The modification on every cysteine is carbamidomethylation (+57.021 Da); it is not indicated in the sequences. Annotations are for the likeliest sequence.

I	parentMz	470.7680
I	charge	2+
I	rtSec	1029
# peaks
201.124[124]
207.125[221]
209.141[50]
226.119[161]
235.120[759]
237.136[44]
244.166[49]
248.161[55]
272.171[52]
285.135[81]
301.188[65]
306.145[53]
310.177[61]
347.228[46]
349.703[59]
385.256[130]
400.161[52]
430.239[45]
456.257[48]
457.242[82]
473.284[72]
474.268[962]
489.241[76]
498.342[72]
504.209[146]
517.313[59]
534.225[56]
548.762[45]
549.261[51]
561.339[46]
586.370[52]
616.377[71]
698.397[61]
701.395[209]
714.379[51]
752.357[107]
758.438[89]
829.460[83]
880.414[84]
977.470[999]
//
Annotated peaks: 244.166 = y2 +PK; 301.188 = y3 +G; 561.339 = y5 +FL; 698.397 = y6 +H; 349.703 = y6++
Proposed peptides:
1) IEHFLGPK - 0.65

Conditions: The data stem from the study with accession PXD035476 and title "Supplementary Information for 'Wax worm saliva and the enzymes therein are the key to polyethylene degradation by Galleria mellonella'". Biological source: Galleria mellonella. The sample: material: saliva; time: larva; medium: beeswax. The proteins underwent trypsin digestion. MS instrument: Q Exactive HF.